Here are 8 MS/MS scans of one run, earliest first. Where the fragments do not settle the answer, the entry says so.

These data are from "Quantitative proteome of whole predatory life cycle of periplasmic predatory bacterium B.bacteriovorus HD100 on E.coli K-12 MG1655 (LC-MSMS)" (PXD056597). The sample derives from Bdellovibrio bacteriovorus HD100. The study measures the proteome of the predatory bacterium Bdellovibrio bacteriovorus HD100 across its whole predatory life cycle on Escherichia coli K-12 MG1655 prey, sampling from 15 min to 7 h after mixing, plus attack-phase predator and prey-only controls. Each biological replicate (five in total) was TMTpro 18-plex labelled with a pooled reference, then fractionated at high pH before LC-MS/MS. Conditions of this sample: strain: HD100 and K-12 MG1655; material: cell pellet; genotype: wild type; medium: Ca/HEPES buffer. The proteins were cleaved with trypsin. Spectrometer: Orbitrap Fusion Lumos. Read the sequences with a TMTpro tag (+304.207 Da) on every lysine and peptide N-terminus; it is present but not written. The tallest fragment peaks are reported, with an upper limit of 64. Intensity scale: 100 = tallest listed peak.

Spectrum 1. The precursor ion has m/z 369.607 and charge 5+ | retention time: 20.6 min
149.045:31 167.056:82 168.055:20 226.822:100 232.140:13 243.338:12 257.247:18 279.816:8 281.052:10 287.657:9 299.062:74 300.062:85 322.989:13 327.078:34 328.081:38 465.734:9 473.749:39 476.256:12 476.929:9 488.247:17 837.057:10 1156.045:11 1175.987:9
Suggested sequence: unidentified

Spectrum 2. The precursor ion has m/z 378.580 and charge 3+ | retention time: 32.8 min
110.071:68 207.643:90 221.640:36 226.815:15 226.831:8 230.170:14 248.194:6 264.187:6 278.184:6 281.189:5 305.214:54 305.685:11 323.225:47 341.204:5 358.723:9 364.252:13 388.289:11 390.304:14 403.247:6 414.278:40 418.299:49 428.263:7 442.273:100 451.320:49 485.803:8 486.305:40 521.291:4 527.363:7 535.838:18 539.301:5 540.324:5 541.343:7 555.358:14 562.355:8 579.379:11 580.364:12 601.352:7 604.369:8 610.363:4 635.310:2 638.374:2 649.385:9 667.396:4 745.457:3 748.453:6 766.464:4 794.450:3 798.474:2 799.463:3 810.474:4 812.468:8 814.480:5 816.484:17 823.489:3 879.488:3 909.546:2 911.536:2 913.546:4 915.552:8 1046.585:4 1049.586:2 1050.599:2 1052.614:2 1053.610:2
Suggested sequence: no confident match

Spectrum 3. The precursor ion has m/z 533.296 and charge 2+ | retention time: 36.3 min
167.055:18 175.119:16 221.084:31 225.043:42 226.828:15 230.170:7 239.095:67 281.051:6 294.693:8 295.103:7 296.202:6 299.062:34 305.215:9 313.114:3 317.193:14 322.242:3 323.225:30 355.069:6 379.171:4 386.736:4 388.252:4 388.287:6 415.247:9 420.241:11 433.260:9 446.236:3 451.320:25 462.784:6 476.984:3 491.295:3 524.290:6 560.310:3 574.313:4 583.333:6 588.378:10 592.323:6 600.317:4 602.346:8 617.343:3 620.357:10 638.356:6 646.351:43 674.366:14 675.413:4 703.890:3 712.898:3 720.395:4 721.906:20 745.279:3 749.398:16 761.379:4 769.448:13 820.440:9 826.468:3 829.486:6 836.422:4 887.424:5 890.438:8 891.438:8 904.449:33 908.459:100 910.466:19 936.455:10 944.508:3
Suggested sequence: DLSEAAR
P(correct): 0.60
Close rivals: something unlisted [0.40]
Identified fragments: 175.119 is y1; 305.215 is whole tag; 317.193 is y3; 420.241 is b1; 446.236 is y4; 524.290 is p-H2O^2; 602.346 is b3-H2O; 620.357 is b3; 646.351 is y6; 749.398 is b4; 820.440 is b5

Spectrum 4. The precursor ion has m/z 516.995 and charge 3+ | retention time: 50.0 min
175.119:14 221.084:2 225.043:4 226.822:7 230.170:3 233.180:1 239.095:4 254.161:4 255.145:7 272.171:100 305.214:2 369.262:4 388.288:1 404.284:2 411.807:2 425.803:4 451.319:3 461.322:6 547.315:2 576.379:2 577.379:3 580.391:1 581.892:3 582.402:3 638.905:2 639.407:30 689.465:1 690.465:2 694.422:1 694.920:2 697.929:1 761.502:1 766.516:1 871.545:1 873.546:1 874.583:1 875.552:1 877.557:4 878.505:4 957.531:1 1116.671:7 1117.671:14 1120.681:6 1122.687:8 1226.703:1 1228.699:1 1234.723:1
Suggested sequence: KIALQDPR
P(correct): 0.85
Close rivals: something unlisted [0.15]
Identified fragments: 175.119 is y1; 254.161 is y2-H2O; 255.145 is y2-NH3; 272.171 is y2; 305.214 is whole tag; 369.262 is b1^2; 425.803 is b2^2; 461.322 is b3^2; 581.892 is b5^2; 639.407 is b6^2

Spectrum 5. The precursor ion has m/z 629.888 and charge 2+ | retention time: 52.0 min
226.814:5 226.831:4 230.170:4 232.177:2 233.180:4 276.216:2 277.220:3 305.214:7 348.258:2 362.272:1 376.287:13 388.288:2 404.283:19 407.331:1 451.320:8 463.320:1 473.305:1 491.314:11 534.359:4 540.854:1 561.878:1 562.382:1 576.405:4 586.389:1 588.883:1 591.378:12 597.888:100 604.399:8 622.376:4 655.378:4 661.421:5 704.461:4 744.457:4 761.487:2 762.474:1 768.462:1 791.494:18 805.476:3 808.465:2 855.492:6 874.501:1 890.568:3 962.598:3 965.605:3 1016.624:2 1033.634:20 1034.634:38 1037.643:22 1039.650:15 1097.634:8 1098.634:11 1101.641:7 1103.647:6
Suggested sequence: unassigned

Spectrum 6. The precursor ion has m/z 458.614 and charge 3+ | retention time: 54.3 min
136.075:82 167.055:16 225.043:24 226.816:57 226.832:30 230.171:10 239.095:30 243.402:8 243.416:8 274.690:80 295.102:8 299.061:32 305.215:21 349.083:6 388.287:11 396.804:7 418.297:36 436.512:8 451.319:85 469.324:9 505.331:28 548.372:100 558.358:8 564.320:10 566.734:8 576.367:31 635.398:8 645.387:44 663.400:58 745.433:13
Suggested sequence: LSASYPK
P(correct): 0.90
Close rivals: none
Identified fragments: 136.075 is Y immonium; 274.690 is y2^2; 305.215 is whole tag; 418.297 is b1; 451.319 is y1; 505.331 is b2; 548.372 is y2; 558.358 is b3-H2O; 576.367 is b3; 645.387 is b4-H2O; 663.400 is b4

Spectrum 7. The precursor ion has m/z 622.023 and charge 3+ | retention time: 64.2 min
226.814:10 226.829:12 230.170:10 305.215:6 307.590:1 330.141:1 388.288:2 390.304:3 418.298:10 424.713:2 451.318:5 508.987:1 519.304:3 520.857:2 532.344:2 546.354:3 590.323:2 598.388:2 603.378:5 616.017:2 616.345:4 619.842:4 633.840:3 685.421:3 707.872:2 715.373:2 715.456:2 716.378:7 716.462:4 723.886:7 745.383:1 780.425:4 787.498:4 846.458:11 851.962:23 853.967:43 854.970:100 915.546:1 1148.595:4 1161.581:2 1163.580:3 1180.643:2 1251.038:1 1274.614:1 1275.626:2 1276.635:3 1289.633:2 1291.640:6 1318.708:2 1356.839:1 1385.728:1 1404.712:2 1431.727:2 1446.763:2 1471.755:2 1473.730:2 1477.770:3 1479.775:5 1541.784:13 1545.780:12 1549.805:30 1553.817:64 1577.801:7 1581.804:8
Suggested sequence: LNSFEGRASFK
P(correct): 0.60
Close rivals: something unlisted [0.40]
Identified fragments: 305.215 is whole tag; 390.304 is a1; 418.298 is b1; 451.318 is y1; 532.344 is b2; 590.323 is b8^2; 598.388 is y2; 616.017 is p-H2O^3; 616.345 is p-NH3^3; 633.840 is b9^2; 685.421 is y3; 715.373 is y10-NH3^2; 723.886 is y10^2; 1446.763 is y10

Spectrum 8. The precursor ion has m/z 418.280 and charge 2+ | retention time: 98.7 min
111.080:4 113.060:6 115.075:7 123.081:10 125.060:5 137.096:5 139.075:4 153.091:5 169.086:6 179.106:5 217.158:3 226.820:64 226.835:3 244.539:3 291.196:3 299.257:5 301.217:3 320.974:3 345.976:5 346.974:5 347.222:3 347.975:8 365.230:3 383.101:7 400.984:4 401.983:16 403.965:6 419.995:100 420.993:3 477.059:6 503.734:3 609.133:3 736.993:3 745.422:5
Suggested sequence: unassigned